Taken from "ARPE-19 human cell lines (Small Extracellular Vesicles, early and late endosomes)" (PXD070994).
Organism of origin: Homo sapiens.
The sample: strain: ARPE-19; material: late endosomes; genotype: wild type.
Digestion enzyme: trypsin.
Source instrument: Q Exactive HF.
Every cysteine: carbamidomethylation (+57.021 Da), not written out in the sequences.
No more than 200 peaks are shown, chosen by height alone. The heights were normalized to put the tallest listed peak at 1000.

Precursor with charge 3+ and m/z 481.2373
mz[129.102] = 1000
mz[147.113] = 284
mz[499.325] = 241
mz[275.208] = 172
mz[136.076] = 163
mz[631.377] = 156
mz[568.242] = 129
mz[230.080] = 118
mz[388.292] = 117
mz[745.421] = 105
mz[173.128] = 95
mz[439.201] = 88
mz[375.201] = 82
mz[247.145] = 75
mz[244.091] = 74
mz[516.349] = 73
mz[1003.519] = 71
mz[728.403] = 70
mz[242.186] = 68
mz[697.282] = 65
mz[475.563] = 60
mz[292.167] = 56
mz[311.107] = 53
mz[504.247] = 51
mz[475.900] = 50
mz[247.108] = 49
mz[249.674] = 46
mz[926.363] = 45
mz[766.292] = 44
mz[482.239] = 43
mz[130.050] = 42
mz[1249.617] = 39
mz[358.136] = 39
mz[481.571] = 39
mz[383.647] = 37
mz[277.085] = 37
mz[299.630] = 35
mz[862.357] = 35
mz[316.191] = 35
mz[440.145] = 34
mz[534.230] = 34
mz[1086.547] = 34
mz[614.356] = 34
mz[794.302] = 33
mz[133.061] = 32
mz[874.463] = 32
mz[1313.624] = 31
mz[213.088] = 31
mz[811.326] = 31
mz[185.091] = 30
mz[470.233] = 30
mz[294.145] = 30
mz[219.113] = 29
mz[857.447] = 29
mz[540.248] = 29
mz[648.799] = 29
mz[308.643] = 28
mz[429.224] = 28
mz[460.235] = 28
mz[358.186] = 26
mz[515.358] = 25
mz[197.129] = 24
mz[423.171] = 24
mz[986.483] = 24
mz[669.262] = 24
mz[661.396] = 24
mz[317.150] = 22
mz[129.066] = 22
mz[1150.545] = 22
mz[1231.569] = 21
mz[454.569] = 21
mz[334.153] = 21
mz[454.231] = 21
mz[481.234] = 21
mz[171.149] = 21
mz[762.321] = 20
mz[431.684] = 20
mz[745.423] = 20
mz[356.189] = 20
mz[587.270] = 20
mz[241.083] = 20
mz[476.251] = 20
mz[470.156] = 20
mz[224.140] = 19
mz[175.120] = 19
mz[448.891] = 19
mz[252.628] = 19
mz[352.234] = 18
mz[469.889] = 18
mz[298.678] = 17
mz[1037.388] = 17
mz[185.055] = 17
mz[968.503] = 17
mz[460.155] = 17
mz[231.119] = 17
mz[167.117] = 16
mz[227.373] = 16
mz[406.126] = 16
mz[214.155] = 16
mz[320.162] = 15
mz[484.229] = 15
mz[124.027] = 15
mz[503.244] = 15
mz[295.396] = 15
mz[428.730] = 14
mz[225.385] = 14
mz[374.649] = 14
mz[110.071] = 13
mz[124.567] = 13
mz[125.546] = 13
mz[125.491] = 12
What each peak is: 147.113 (y1), 275.208 (y2), 388.292 (y3), 516.349 (y4), 631.377 (y5), 316.191 (y5 2+), 745.421 (y6), 874.463 (y7), 1003.519 (y8), 1150.545 (y9), 1313.624 (y10), 292.167 (b2), 439.201 (b3), 568.242 (b4), 697.282 (b5), 811.326 (b6), 926.363 (b7), 129.102 (y1-H2O), 499.325 (y4-NH3), 614.356 (y5-NH3), 728.403 (y6-NH3), 857.447 (y7-NH3), 428.730 (y7-H2O 2+), 429.224 (y7-NH3 2+), 986.483 (y8-NH3), 1086.547 (y9-CH4SO), 648.799 (y10-NH3 2+), 375.201 (b3-CH4SO), 504.247 (b4-CH4SO), 794.302 (b6-NH3), 862.357 (b7-CH4SO), 1037.388 (b8-NH3), 540.248 (a4), 475.563 (p-NH3 3+), 481.234 (p 3+), 242.186 (int(LK)), 244.091 (int(EN)), 277.085 (int(M(+15.99)E)), 311.107 (int(YM(+15.99))), 358.136 (int(NDQ)), 406.126 (int(M(+15.99)EE)), 440.145 (int(YM(+15.99)E)), 136.076 (immonium Y), 475.900 (p-NH3 3+ M+1)
Assignment: KYM(+15.99)EENDQLKK
ID confidence: almost certain
Precursor mass error: -1.3 ppm; Bond coverage: 10 of 10; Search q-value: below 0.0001; Protein match: B-cell receptor-associated protein 31 (BCAP31, P51572); Organism: Homo sapiens; Precursor neutral mass: 1440.690 Da